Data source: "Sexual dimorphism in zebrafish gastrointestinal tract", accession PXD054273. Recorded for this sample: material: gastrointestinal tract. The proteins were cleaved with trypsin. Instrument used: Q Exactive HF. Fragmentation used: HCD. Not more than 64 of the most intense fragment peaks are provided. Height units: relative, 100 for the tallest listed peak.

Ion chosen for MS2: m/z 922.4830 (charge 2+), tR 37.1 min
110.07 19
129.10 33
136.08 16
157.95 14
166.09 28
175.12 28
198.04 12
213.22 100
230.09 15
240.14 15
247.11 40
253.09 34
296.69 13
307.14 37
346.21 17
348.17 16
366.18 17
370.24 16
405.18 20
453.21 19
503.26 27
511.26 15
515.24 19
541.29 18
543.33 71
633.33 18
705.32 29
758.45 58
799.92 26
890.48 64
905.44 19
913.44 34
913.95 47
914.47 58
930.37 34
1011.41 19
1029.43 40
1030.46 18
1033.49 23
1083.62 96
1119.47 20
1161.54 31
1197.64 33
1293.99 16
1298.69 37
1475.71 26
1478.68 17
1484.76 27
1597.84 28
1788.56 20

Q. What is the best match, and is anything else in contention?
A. VM(+15.99)LGETNPIDSKPGTIR 0.99

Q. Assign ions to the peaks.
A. 175.12 y1, 247.11 b2, 541.29 internal PIDSK, 543.33 y5, 758.45 y7, 890.48 prec-CH4SO^2, 1083.62 y10, 1197.64 y11, 1298.69 y12, 1484.76 y14, 1597.84 y15
Probably co-isolated: KQISNLQQSISDAEQR, charge 2, m/z 922.98; its peaks: 370.24 b3, 705.32 y6, 1033.49 y9, 1475.71 y13